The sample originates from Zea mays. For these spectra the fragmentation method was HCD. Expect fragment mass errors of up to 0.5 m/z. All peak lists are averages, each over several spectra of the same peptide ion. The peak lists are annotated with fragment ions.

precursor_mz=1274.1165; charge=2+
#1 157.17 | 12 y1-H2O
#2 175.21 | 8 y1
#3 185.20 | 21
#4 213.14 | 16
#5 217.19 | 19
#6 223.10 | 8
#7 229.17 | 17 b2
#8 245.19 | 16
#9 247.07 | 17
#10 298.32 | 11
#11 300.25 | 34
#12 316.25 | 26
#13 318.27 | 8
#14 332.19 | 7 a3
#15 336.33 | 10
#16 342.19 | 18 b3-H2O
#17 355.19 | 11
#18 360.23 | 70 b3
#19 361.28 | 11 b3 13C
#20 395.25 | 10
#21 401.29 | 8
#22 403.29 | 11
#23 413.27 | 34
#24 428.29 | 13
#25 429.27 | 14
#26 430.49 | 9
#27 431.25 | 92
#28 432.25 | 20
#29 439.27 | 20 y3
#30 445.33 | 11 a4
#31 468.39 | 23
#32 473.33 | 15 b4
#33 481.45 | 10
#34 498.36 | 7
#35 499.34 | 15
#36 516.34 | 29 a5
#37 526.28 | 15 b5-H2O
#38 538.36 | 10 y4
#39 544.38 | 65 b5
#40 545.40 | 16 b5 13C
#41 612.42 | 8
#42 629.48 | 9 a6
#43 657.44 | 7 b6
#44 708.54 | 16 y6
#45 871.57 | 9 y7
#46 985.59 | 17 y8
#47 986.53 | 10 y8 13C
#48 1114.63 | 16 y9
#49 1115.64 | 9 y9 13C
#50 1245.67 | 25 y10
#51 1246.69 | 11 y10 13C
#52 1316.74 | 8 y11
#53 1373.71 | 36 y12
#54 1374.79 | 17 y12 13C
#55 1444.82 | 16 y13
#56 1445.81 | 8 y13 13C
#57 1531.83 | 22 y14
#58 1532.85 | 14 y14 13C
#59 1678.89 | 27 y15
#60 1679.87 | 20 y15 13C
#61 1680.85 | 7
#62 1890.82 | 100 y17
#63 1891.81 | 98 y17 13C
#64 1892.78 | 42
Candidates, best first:
#1 LDMIAIPDFSAGAMENYGLVTYR (high, 99%)
Mods: none; Bonds covered: 18 of 22; Stretches of unproven order: L1-D2, P7-D8, G18-L19, T21-Y22